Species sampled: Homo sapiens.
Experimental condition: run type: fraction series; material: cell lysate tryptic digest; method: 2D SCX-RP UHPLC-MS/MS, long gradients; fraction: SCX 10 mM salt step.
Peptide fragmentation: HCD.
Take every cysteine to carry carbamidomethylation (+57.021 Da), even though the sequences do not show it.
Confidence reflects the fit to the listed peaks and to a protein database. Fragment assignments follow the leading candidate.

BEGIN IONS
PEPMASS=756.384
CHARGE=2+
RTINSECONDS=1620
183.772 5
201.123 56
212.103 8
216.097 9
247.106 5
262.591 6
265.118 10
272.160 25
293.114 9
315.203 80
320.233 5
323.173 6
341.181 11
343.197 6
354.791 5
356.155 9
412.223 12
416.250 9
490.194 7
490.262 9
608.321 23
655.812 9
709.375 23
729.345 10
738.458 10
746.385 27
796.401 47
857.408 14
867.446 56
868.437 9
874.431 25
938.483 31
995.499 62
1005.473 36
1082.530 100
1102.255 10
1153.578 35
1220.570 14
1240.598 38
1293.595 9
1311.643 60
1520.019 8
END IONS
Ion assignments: 608.321: y6, 709.375: y7 +T, 796.401: y8 +S, 867.446: y9 +A, 938.483: y10 +A, 995.499: y11 +G, 1082.530: y12 +S, 1153.578: y13 +A, 1240.598: y14 +S, 1311.643: y15 +A, 201.123: b2 +TV, 272.160: b3 +A, 1005.473: b12, 341.181: b4-H2O, 412.223: b5-H2O, 216.097: internal ASG
Call: TVASASGAASTTTTASK, probability 0.99
Monoisotopic mass: 1510.7475 Da
Intensity explained: 66%
Backbone bonds with an ion: 11 of 16
Protein: POU domain, class 2, transcription factor 1 (POU2F1, P14859)
Protein positions: 725-741